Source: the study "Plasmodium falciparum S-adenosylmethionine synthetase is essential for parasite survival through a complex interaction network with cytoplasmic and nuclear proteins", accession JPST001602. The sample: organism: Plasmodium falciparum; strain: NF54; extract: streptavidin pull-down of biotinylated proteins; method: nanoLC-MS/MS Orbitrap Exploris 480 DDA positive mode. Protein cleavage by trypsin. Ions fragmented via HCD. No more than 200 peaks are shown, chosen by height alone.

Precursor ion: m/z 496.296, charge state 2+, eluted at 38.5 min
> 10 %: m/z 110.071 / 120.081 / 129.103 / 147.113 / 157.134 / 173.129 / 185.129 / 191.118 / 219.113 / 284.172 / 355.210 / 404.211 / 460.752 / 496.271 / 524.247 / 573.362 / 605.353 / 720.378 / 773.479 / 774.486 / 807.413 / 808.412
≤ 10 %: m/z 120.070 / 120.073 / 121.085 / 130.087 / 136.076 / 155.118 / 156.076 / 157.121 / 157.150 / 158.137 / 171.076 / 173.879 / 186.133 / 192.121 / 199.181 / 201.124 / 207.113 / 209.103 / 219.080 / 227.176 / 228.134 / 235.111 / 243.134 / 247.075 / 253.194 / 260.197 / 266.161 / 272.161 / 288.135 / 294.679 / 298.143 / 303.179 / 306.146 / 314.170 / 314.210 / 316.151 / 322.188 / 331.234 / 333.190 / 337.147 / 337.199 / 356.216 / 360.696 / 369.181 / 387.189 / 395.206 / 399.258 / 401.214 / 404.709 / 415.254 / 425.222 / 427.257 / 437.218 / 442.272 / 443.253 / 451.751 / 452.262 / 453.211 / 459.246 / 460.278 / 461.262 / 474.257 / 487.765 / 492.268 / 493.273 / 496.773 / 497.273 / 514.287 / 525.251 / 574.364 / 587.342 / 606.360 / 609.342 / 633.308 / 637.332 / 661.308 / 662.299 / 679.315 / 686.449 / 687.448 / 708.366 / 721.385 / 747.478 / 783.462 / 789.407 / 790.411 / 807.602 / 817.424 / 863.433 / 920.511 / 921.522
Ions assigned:
y1: 147.113
y2: 260.197
y3: 331.234
y4: 460.278
y5: 573.362
y6: 686.449
y7: 773.479
b2: 219.113
b3: 306.146
y1-H2O: 129.103
y1-NH3: 130.087
y3-NH3: 314.210
y4-H2O: 442.272
y4-NH3: 443.253
y8-NH3++: 452.262
b3-H2O: 288.135
a2: 191.118
internal LEA: 314.170
internal ILEA: 427.257
immonium F: 120.081
immonium F 13C: 121.085
a2 13C: 192.121
y5 13C: 574.364
y6 13C: 687.448
y7 13C: 774.486
Sequences that fit: {"AFSILEALK": "99%"}
Monoisotopic mass: 990.5750 Da | Matched intensity: 38% | Bond coverage: 7 of 8 | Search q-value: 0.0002 | Residues whose order the peaks leave open: A1-F2